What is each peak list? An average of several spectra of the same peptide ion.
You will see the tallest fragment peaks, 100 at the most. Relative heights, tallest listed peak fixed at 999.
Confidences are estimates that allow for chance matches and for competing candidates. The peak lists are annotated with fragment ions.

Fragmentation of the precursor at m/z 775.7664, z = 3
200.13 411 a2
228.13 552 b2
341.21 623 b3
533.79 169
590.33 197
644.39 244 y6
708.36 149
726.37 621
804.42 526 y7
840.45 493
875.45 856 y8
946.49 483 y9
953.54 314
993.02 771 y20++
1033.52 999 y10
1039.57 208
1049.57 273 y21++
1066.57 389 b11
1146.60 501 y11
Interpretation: NIIPAIASTNAIISAAC[Carbamidomethyl]ALEALK (90%)
Modifications: carbamidomethylation on C17 | Calculated monoisotopic mass: 2324.2774 Da | Intensity explained: 76%

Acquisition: The sample originates from Zea mays. The experiment used CID for fragmentation.